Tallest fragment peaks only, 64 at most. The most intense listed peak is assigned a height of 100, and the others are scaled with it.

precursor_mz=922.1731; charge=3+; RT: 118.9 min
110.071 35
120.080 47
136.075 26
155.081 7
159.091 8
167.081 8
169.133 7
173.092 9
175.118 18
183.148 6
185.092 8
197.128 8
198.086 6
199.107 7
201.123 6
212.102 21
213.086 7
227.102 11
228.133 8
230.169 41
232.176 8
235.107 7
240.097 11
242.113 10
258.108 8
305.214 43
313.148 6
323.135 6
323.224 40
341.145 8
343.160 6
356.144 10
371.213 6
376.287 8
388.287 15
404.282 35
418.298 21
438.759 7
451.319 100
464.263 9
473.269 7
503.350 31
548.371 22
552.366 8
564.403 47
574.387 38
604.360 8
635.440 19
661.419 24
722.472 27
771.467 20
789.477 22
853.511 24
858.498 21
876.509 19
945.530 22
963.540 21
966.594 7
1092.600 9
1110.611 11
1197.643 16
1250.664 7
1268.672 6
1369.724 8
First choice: (tmtpro)-VVASQSSFSATAEQTIMSALK(tmtpro), confident
PTMs: a TMTpro tag on the N-terminus and a TMTpro tag on K21; Molecular formula: C108[13C]14H204N26[15N]4O39S; Theoretical neutral mass: 2763.4974 Da; Cleavages seen: 17 of 20; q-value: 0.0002; Residues whose order the peaks leave open: A12-T15
Identified fragments:
- 120.080: imm F
- 155.081: int(AT-H2O)
- 173.092: int(AT)
- 235.107: int(SF)
- 240.097: int(EQ-H2O)
- 258.108: int(EQ)
- 305.214: intact tag
- 376.287: a1
- 404.282: b1
- 451.319: y1
- 503.350: b2
- 564.403: y2
- 574.387: b3
- 635.440: y3
- 661.419: b4
- 722.472: y4
- 771.467: b5-H2O
- 789.477: b5
- 853.511: y5
- 858.498: b6-H2O
- 876.509: b6
- 945.530: b7-H2O
- 963.540: b7
- 966.594: y6
- 1092.600: b8-H2O
- 1110.611: b8
- 1197.643: b9
- 1250.664: b10-H2O
- 1268.672: b10
- 1369.724: b11

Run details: The sample is from Mus musculus. Sample conditions: material: chondrocytes; extract: total protein (unenriched); fraction: 01. Cleaved with trypsin. Spectrometer: Orbitrap Fusion Lumos.